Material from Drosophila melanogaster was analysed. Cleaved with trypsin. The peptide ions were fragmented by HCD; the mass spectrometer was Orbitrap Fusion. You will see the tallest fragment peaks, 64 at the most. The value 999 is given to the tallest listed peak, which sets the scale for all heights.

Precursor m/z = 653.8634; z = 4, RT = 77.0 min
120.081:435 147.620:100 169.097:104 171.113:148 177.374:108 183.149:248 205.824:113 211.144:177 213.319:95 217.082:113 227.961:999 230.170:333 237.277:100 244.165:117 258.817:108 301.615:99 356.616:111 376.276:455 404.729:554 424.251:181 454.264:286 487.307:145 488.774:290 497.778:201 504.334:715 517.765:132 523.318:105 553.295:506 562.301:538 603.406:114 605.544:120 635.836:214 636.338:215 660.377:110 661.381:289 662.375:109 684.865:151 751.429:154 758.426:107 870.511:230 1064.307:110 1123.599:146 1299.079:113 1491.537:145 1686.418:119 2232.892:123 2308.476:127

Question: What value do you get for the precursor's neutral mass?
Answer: Multiplying (m/z − 1.00728) by 4 gives a neutral mass of 2611.424 Da.

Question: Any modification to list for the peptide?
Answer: Yes: a TMT 6/10/11-plex tag on the N-terminus and a TMT 6/10/11-plex tag on K20.

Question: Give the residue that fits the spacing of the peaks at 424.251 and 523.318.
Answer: The gap equals 99.067 and corresponds to valine (V), which has a residue mass of 99.068.

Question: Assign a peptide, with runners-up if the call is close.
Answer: [TMT6plex]-GHVIDGVSEFPLVVSDEVQK[TMT6plex]
Assignment confidence: confident

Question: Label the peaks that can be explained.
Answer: y1 = 376.276, y2 = 504.334, y3 = 603.406, b2 = 424.251, b3 = 523.318, b5 = 751.429, b6++ = 404.729, b7++ = 454.264, b8++ = 497.778, b9 = 1123.599, b9++ = 562.301, b10++ = 635.836, y2-NH3 = 487.307, b8-H2O++ = 488.774, b9-H2O++ = 553.295, internal PL-CO = 183.149, internal PL = 211.144, internal SE = 217.082, F immonium = 120.081, cleaved tag = 230.170, b10++ isotope = 636.338

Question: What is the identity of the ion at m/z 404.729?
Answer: The peak at m/z 404.729 is b6++: the first 6 residues (GHVIDG), charge 2+.

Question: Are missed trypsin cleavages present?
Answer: None.

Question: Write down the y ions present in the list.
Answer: y1, y2 and y3.

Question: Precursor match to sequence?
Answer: A theoretical m/z of 653.8639 puts the error at -0.7 ppm.